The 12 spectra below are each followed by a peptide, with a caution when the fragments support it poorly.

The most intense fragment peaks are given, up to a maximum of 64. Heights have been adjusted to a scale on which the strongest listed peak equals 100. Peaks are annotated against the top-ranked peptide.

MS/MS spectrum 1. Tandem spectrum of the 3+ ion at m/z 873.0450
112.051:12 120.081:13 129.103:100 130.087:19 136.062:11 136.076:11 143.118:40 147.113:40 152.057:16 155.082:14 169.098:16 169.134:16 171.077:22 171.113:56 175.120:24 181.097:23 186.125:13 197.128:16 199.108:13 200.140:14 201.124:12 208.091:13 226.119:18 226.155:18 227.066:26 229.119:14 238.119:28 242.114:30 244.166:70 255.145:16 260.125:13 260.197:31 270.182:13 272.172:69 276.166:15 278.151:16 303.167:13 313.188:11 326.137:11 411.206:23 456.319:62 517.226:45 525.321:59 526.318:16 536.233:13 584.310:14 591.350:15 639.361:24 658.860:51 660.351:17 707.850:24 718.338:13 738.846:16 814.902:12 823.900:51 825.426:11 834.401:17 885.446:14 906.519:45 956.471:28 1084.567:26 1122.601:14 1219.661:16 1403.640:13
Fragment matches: y_1 at 175.12, y_2 at 272.17, y_3++ at 186.13, y_5 at 525.32, y_6 at 639.36, y_9 at 906.52, y_13++ at 707.85, b_3 at 260.13, y_2-NH3 at 255.15, y_11-H3PO4 at 1122.60, y_12-H3PO4 at 1219.66, y_13-H3PO4++ at 658.86, b_2-H2O at 171.08, b_3-H2O at 242.11, immonium F at 120.08
Leading candidate: TSAATM[Oxidation]SSNPGT[Phospho]PPFS[Phospho]PGLNPGVPR with an M+1 precursor [0.25]; or TSAATM[Oxidation]S[Phospho]SNPGTPPFS[Phospho]PGLNPGVPR with an M+1 precursor [0.20]; or TSAATM[Oxidation]SS[Phospho]NPGTPPFS[Phospho]PGLNPGVPR with an M+1 precursor [0.20]; or TSAAT[Phospho]M[Oxidation]SSNPGTPPFS[Phospho]PGLNPGVPR with an M+1 precursor [0.15]
Localization is not certain.

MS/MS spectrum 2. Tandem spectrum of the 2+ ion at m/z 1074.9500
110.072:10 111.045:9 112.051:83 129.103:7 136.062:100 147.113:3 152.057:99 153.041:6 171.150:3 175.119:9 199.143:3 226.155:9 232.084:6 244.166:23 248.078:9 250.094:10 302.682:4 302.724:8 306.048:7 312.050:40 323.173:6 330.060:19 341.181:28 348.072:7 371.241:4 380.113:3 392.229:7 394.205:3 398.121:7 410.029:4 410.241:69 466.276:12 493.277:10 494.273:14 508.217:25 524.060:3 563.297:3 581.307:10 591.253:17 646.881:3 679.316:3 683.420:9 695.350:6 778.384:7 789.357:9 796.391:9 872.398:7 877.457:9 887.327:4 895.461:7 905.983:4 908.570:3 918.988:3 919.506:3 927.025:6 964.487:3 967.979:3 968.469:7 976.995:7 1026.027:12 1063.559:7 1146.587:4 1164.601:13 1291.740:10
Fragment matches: y_1 at 147.11, y_2 at 244.17, y_4 at 508.22, y_7 at 887.33, b_2 at 199.14, b_5 at 494.27, b_6 at 581.31, b_7 at 695.35, b_8 at 796.39, b_9 at 895.46, y_1-H2O at 129.10, y_2-H2O at 226.16, y_4-H3PO4 at 410.24, y_5-H3PO4 at 591.25, y_7-H3PO4 at 789.36, b_6-H2O at 563.30, b_8-H2O at 778.38, b_9-H2O at 877.46, b_10-H3PO4 at 964.49, b_11-H3PO4 at 1063.56, b_12-H3PO4 at 1164.60, a_2 at 171.15, a_5 at 466.28, immonium H at 110.07
Leading candidate: VVTGHSNTVS[Phospho]VTPTT[Phospho]PS[Phospho]PK [0.65]; or VVTGHSNTVSVT[Phospho]PTT[Phospho]PS[Phospho]PK [0.30]
Localization is not certain.

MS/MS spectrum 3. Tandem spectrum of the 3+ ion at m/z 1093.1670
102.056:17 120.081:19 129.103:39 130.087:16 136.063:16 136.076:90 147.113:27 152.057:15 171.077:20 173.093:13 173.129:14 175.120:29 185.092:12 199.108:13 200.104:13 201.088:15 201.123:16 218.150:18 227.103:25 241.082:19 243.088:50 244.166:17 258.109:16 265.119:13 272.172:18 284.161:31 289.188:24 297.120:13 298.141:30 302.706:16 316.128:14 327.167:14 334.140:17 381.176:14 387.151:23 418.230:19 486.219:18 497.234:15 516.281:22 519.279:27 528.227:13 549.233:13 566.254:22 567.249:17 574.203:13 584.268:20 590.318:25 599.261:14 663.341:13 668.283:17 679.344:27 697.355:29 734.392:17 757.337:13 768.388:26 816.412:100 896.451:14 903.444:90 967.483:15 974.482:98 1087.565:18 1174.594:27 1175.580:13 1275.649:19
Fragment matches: y_1 at 147.11, y_2 at 218.15, y_3 at 289.19, y_4 at 418.23, y_5 at 519.28, y_6 at 590.32, y_8 at 816.41, y_9 at 903.44, y_10 at 974.48, y_11 at 1087.57, y_12 at 1174.59, y_13 at 1275.65, y_1-H2O at 129.10, y_1-NH3 at 130.09, y_2-NH3 at 201.12, b_2-H3PO4 at 171.08, b_3-H3PO4 at 284.16, TA internal at 173.09, SP internal at 185.09, PE-CO internal at 199.11, AQ internal at 200.10, EA internal at 201.09, PE internal at 227.10, TY internal at 265.12, PEA internal at 298.14, immonium E at 102.06, immonium Y at 136.08
Leading candidate: TS[Phospho]ISSGSIAQASTYSGSTAYTSIASPEATEAAK with an M+2 precursor [0.25]; or TSISSGS[Phospho]IAQASTYSGSTAYTSIASPEATEAAK with an M+2 precursor [0.20]; or TSISS[Phospho]GSIAQASTYSGSTAYTSIASPEATEAAK with an M+2 precursor [0.15]; or TSIS[Phospho]SGSIAQASTYSGSTAYTSIASPEATEAAK with an M+2 precursor [0.10]
Localization is not certain.

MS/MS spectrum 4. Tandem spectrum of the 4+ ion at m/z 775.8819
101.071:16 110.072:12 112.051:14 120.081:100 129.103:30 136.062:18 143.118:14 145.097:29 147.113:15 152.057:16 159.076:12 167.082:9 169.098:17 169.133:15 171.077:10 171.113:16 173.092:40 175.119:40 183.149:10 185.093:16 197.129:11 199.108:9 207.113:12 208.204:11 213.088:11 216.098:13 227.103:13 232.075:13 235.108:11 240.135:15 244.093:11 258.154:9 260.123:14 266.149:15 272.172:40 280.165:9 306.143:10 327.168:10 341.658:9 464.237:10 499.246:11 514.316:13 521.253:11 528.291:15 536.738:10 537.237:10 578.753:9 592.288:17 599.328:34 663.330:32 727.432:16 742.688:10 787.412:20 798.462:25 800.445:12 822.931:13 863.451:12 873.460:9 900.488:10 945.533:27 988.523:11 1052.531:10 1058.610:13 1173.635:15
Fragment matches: y_1 at 175.12, y_2 at 272.17, y_4 at 514.32, y_6 at 727.43, y_7 at 798.46, y_8 at 945.53, y_9 at 1058.61, y_10 at 1173.64, y_14++ at 787.41, y_15++ at 822.93, b_2 at 173.09, b_3 at 260.12, b_6 at 499.25, a_2 at 145.10, PAA internal at 240.14, ASF internal at 306.14, ASPA internal at 327.17, immonium Q at 101.07, immonium F at 120.08
Leading candidate: TASPAASTS[Phospho]PVVASFAGTNQDLFANVNKPR with an M+2 precursor [0.50]; or TASPAASTSPVVAS[Phospho]FAGTNQDLFANVNKPR with an M+2 precursor [0.20]; or TASPAAS[Phospho]TSPVVASFAGTNQDLFANVNKPR with an M+2 precursor [0.10]; or TASPAAST[Phospho]SPVVASFAGTNQDLFANVNKPR with an M+2 precursor [0.05]
Localization is not certain.

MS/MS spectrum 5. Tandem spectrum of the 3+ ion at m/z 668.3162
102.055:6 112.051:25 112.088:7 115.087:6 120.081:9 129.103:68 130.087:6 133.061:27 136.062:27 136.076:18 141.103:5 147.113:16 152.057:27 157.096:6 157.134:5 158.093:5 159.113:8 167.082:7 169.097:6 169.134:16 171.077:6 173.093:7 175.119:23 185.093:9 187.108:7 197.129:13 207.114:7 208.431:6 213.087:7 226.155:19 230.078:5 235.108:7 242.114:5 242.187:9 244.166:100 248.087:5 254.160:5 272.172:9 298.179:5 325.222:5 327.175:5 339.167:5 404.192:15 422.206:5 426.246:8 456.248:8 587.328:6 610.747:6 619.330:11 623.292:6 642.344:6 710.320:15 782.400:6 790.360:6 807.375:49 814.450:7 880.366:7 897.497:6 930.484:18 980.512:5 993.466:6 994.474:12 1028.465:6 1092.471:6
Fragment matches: y_1 at 175.12, y_5 at 623.29, y_6 at 710.32, y_7 at 807.38, y_7++ at 404.19, y_9 at 993.47, b_2 at 187.11, y_1-NH3 at 158.09, b_2-H2O at 169.10, b_7-H3PO4 at 642.34, a_2 at 159.11, PTASV internal at 456.25, immonium R-NH3 at 112.09, immonium Y at 136.08, y_9 isotope at 994.47
Leading candidate: VSSTALT[Phospho]PTASVPSNNYGR with an M+1 precursor [0.60]; or VSS[Phospho]TALTPTASVPSNNYGR with an M+1 precursor [0.10]; or VSSTALTPT[Phospho]ASVPSNNYGR with an M+1 precursor [0.05]; or VSST[Phospho]ALTPTASVPSNNYGR with an M+1 precursor [0.05]
Localization is not certain.

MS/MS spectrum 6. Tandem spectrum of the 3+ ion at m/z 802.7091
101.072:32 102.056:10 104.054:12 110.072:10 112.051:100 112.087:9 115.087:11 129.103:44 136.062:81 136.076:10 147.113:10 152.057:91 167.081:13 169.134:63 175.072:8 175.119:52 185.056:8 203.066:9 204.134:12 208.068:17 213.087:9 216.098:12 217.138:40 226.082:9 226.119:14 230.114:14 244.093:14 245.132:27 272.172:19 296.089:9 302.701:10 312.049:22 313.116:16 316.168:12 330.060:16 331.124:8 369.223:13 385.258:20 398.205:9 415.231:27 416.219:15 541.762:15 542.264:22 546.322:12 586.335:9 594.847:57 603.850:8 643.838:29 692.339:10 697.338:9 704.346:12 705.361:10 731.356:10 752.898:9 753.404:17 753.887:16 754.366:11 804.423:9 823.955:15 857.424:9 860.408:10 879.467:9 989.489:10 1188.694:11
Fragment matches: y_1 at 175.12, y_3 at 385.26, y_11++ at 643.84, y_19+++ at 692.34, b_2 at 203.07, b_3 at 331.12, y_10-H3PO4++ at 546.32, y_11-H3PO4 at 1188.69, y_11-H3PO4++ at 594.85, y_16-H3PO4++ at 823.96, b_2-H2O at 185.06, b_3-H2O at 313.12, a_2 at 175.07, immonium Q at 101.07, immonium R-NH3 at 112.09
Leading candidate: DSQDSQGSSQVPPSSIPRS[Phospho]PIR with an M+1 precursor [0.65]; or DSQDSQGSSQVPPS[Phospho]SIPRSPIR with an M+1 precursor [0.15]; or DSQDSQGSSQVPPSS[Phospho]IPRSPIR with an M+1 precursor [0.10]
Localization is not certain.

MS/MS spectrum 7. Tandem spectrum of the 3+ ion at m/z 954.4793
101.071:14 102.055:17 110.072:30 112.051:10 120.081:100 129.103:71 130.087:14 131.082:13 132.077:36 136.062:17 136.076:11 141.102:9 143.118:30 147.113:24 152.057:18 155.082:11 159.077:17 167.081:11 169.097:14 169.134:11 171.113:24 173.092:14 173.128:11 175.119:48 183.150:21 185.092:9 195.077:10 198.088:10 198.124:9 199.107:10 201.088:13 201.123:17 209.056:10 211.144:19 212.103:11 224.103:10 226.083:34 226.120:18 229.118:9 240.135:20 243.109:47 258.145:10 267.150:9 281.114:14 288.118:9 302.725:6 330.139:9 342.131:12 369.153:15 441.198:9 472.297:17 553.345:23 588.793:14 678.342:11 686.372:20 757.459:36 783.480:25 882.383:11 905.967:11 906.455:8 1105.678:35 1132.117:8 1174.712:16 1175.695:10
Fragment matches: y_1 at 175.12, y_4 at 472.30, y_7 at 783.48, y_10 at 1105.68, y_10++ at 553.35, b_2 at 243.11, b_3 at 330.14, y_11-H3PO4 at 1174.71, b_2-NH3 at 226.08, b_4-H2O at 369.15, SGI-H2O internal at 240.14, SGI internal at 258.15, TEG internal at 288.12, immonium Q at 101.07, immonium E at 102.06
Leading candidate: NQSGISSSATEGPVGSKS[Phospho]PPKPLTPSIR with an M+2 precursor [0.75]; or NQSGISSSATEGPVGS[Phospho]KSPPKPLTPSIR with an M+2 precursor [0.05]
Localization is not certain.

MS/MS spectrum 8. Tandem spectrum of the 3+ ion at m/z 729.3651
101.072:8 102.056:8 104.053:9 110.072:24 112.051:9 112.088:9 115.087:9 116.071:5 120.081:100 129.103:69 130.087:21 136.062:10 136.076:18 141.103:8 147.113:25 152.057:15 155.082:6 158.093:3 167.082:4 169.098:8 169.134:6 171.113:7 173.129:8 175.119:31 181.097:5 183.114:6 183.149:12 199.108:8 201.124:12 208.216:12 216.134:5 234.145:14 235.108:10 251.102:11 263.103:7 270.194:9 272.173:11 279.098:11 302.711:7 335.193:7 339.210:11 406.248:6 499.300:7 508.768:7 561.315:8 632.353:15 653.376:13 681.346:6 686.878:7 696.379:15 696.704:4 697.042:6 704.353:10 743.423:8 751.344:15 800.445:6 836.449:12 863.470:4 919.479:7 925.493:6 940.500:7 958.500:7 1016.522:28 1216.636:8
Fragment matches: y_1 at 147.11, y_2 at 234.15, y_3 at 335.19, y_9 at 1016.52, y_9++ at 508.77, y_11 at 1216.64, b_2 at 270.19, b_6 at 751.34, y_1-H2O at 129.10, y_1-NH3 at 130.09, y_2-H2O at 216.13, b_6-H3PO4 at 653.38, b_7-H3PO4 at 800.45, parent-H3PO4+++ at 696.38, immonium E at 102.06, immonium M at 104.05, immonium R-NH3 at 112.09, immonium F at 120.08
Leading candidate: RLS[Phospho]SLNFASLPAREPMTSK with an M+1 precursor [0.70]; or RLSS[Phospho]LNFASLPAREPMTSK with an M+1 precursor [0.30]
Localization is not certain.

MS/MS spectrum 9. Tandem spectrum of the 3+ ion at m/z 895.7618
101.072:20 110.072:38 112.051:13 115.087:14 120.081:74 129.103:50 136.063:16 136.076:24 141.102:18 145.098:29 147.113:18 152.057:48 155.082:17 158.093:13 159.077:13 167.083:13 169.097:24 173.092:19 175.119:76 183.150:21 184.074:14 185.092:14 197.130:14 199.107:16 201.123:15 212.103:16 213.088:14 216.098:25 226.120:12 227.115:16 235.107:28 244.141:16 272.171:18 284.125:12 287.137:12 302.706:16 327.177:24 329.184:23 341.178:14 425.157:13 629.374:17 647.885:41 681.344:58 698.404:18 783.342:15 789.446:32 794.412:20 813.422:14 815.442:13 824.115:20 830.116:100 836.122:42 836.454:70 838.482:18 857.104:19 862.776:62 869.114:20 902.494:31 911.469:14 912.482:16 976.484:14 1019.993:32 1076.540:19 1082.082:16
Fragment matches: y_1 at 175.12, y_6 at 629.37, b_2 at 244.14, b_3 at 425.16, b_7 at 783.34, y_1-NH3 at 158.09, y_8-H3PO4 at 813.42, y_12-H3PO4++ at 647.89, y_15-H3PO4++ at 789.45, y_17-H3PO4++ at 902.49, b_2-NH3 at 227.12, b_3-H3PO4 at 327.18, b_9-H3PO4 at 911.47, parent-H3PO4+++ at 862.78, PAD internal at 284.13, immonium Q at 101.07
Leading candidate: SRT[Phospho]TTGVPEPADLLRVDS[Phospho]ALQAAR with an M+1 precursor [0.55]; or SRTT[Phospho]TGVPEPADLLRVDS[Phospho]ALQAAR with an M+1 precursor [0.15]; or SRTTT[Phospho]GVPEPADLLRVDS[Phospho]ALQAAR with an M+1 precursor [0.15]; or S[Phospho]RTTTGVPEPADLLRVDS[Phospho]ALQAAR with an M+1 precursor [0.05]
Localization is not certain.

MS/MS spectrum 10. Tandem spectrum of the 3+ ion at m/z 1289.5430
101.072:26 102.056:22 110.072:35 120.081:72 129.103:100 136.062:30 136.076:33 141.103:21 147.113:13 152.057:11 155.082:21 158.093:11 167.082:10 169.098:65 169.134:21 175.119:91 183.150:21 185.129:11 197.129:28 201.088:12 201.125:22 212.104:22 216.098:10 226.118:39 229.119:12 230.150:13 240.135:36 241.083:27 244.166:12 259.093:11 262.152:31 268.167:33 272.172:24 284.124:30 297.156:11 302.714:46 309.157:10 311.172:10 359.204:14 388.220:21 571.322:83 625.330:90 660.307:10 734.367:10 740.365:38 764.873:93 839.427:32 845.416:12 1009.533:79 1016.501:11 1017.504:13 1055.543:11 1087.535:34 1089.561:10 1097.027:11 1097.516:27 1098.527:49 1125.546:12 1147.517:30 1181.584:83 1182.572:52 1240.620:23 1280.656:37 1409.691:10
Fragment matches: y_1 at 175.12, y_2 at 262.15, y_5 at 625.33, y_6 at 740.37, y_7 at 839.43, y_9 at 1009.53, y_11 at 1181.58, y_12 at 1280.66, y_13 at 1409.69, b_2 at 230.15, b_4 at 388.22, y_1-NH3 at 158.09, APA internal at 240.14, PAV internal at 268.17, immonium E at 102.06, immonium H at 110.07, immonium Y at 136.08
Leading candidate: KTSAPAVVDDHES[Phospho]EYEEDDEEEVGDGLVDSYISR with an M+2 precursor [0.40]; or KTSAPAVVDDHESEY[Phospho]EEDDEEEVGDGLVDSYISR with an M+2 precursor [0.35]; or KTS[Phospho]APAVVDDHESEYEEDDEEEVGDGLVDSYISR with an M+2 precursor [0.15]
Localization is not certain.

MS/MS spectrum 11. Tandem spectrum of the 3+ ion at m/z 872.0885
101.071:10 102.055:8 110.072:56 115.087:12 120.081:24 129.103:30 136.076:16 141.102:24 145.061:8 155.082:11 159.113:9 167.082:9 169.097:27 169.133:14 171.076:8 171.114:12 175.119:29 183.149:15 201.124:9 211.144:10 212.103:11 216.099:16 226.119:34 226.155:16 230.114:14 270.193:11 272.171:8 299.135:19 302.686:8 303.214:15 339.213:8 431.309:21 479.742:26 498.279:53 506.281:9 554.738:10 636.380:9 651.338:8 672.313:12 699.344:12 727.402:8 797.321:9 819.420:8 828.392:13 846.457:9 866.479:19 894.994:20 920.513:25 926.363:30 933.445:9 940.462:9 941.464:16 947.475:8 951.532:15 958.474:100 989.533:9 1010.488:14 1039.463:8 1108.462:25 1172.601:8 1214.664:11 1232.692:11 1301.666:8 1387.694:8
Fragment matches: y_1 at 175.12, y_4 at 498.28, y_8 at 958.47, y_8++ at 479.74, y_10 at 1172.60, y_13 at 1387.69, b_2 at 270.19, b_7 at 797.32, b_8 at 926.36, y_8-H2O at 940.46, b_3-H3PO4 at 339.21, b_7-H3PO4 at 699.34, b_8-H3PO4 at 828.39, b_9-H3PO4 at 941.46, b_10-H2O at 1108.46, b_10-H2O++ at 554.74, SG internal at 145.06, IP-CO internal at 183.15, LS internal at 201.12, IP internal at 211.14, GAT-H2O internal at 212.10, SGA internal at 216.10, GAT internal at 230.11, immonium E at 102.06, immonium H at 110.07, immonium F at 120.08
Leading candidate: RLS[Phospho]SSADELSVSGATIPTFDHSVR with an M+2 precursor [0.50]; or RLSS[Phospho]SADELSVSGATIPTFDHSVR with an M+2 precursor [0.20]; or RLSSS[Phospho]ADELSVSGATIPTFDHSVR with an M+2 precursor [0.20]
Localization is not certain.

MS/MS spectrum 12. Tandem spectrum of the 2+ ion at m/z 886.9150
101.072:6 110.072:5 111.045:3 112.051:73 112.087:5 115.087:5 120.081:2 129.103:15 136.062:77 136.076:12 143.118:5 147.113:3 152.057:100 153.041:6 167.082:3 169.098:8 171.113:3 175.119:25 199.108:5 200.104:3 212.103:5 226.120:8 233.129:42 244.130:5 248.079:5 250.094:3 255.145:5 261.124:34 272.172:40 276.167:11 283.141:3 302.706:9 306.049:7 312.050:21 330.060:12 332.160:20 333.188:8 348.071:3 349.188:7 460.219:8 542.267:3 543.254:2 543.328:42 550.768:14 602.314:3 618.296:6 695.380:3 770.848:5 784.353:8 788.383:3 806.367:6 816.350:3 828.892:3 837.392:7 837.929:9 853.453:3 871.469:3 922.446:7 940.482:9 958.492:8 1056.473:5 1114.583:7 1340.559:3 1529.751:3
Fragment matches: y_1 at 175.12, y_2 at 276.17, y_3 at 333.19, y_5 at 543.33, y_10 at 1056.47, b_2 at 261.12, b_3 at 332.16, b_4 at 460.22, y_9-H2O at 871.47, y_10-H3PO4 at 958.49, y_12-H3PO4 at 1114.58, b_5-H2O at 543.25, a_2 at 233.13, parent-H3PO4++ at 837.93, immonium Q at 101.07, immonium R-NH3 at 112.09, immonium Y at 136.08
Leading candidate: PYAQTGVS[Phospho]GTSTPIGTR [0.40]; or PYAQTGVSGTST[Phospho]PIGTR [0.30]; or PYAQTGVSGTS[Phospho]TPIGTR [0.15]; or PYAQTGVSGT[Phospho]STPIGTR [0.10]
Localization is not certain.

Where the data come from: This one is from Neurospora crassa. Digested with trypsin. Acquisition was done on Q Exactive.